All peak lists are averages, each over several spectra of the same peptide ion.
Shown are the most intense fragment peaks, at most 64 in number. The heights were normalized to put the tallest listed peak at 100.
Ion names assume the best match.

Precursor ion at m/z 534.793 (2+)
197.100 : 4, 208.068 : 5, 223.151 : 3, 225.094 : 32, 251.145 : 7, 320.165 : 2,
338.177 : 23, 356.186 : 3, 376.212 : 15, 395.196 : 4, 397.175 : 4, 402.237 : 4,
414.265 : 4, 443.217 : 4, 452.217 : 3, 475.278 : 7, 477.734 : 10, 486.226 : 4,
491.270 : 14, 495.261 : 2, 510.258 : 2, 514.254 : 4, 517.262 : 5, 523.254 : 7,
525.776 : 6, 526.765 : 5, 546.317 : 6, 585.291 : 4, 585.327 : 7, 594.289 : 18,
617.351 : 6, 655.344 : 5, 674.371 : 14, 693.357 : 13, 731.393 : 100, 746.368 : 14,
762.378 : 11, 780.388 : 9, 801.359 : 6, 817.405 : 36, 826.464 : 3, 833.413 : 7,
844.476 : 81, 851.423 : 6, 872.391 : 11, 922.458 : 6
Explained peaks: 376.212 (y4), 475.278 (y5 +V), 546.317 (y6 +A), 617.351 (y7 +A), 674.371 (y8 +G), 731.393 (y9 +G), 844.476 (y10 +I), 491.270 (y11++ +H), 225.094 (b2 +SH), 338.177 (b3 +I), 395.196 (b4 +G), 452.217 (b5 +G), 523.254 (b6 +A), 594.289 (b7 +A), 693.357 (b8 +V), 780.388 (b9 +S), 851.423 (b10 +A), 922.458 (b11 +A), 826.464 (y10-H2O), 320.165 (b3-H2O), 762.378 (b9-H2O), 833.413 (b10-H2O), 197.100 (a2), 495.261 (a6), 525.776 (precursor-H2O++), 223.151 (HI-CO internal), 251.145 (HI internal)
Best hit: SHIGGAAVSAAK
Confidence in the match: 0.99
PTMs: none | Formula: C45H77N15O15 | Bonds covered: 11 of 11 | Stretches of unproven order: none

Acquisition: Derived from Zea mays. Fragmentation was carried out by CID.